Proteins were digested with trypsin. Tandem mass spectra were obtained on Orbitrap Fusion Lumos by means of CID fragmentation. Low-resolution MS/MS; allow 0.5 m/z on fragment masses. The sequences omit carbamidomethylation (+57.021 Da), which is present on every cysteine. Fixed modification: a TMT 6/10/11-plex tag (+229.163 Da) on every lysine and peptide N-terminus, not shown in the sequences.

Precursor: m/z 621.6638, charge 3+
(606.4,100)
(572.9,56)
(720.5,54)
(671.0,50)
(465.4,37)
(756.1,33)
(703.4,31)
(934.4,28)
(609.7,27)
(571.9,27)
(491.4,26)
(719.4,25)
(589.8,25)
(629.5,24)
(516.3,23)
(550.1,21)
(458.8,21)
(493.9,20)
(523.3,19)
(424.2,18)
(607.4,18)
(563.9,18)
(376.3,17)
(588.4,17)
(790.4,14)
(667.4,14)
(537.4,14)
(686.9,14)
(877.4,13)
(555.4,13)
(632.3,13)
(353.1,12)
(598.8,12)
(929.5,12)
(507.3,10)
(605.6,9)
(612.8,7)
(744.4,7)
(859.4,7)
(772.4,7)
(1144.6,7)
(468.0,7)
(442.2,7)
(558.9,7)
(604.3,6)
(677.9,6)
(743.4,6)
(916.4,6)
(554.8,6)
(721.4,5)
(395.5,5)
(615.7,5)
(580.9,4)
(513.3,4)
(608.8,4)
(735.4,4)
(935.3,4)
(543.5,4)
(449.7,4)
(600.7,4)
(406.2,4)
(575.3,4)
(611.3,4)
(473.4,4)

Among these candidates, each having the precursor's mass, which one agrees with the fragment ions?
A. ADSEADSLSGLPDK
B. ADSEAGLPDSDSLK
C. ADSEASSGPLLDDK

Selected: C, ADSEASSGPLLDDK.

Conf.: 99%
Explained peaks:
376.3  y1
458.8  b8-18^2
465.4  y6^2
473.4  y2-18
491.4  y2
493.9  y7^2
507.3  b9-18^2
516.3  b9^2
537.4  y8^2
563.9  b10-18^2
571.9  y9-18^2
572.9  b10^2
580.9  y9^2
588.4  y3-18
604.3  a4
606.4  y3
607.4  y3 M+1
629.5  b11^2
632.3  b4
677.9  b12-18^2
686.9  b12^2
703.4  b5
719.4  y4
735.4  b13-18^2
744.4  b13^2
772.4  b6-18
790.4  b6
859.4  b7-18
877.4  b7
916.4  b8-18
929.5  y6
934.4  b8
935.3  b8 M+1
1144.6  b10